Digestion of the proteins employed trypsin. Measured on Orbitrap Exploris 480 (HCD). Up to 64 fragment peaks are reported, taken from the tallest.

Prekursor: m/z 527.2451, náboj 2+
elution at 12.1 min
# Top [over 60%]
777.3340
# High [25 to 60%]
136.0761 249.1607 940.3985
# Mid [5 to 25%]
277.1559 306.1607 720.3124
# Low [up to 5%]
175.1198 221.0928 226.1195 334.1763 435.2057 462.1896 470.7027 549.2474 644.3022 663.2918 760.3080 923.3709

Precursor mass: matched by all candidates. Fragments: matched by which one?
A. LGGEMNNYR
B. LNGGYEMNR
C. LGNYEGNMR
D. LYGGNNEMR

Answer D: LYGGNNEMR. A count of matched b and y ions gives 3 for A, 4 for B, 4 for C and 11 for D.

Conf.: near certain
Marked peaks: y7 (777.33), imm. Y (136.08), a2 (249.16), y8 (940.40), y6 (720.31), b2 (277.16), y2 (306.16), y7-NH3 (760.31), y1 (175.12), y8++ (470.70), y4 (549.25), y5 (663.29), y3 (435.21), YG internal (221.09), y8-NH3 (923.37), y8-NH3++ (462.19), b3 (334.18)